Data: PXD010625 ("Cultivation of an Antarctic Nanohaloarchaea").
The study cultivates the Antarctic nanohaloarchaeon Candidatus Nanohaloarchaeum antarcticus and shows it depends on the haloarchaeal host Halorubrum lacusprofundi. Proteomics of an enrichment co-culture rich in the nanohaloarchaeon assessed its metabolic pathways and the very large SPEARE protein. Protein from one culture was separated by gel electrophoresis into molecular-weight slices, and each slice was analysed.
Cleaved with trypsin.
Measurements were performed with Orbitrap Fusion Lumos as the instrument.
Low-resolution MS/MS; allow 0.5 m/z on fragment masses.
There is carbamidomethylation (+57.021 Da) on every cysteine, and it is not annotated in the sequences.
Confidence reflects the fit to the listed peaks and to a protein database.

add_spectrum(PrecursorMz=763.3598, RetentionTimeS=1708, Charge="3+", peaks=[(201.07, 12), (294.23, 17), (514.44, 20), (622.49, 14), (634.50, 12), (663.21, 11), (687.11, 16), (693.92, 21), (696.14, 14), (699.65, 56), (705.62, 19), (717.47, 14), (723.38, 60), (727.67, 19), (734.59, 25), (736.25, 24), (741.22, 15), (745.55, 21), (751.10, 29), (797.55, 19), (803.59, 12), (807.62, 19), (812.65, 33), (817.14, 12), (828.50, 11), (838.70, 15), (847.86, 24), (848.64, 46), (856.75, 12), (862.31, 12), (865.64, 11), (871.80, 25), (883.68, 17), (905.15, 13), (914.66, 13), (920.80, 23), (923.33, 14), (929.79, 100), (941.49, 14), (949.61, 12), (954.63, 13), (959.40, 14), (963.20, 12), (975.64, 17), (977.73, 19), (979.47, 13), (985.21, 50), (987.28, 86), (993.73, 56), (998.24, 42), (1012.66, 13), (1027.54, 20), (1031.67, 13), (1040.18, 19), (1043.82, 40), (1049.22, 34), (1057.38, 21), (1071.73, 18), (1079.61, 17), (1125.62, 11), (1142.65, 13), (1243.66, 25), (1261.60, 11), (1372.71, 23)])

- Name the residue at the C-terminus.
  The residue is lysine (K).

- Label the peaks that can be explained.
  294.23 is y2+, 514.44 is b9-H2O++ or y8++, 622.49 is y10++ or b11-H2O++, 687.11 is y11++, 705.62 is y17+++, 734.59 is y18+++, 751.10 is y12++, 797.55 is y6+, 807.62 is y13++, 929.79 is y15++, 993.73 is y16++, 998.24 is b17++, 1027.54 is y8+, 1071.73 is b18++, 1142.65 is y9+, 1243.66 is y10+, 1261.60 is b11+, 1372.71 is y11+

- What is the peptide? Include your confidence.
  SSQQDELKETDTEARFEFK, probability 99%

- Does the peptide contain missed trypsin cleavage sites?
  The count is 2, after K8 and R15.

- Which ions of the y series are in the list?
  y2, y6, y8, y9, y10, y11, y12, y13, y15, y16, y17 and y18.

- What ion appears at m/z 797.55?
  m/z 797.55 is due to y6+, that is, the last 6 residues (ARFEFK), charge 1+.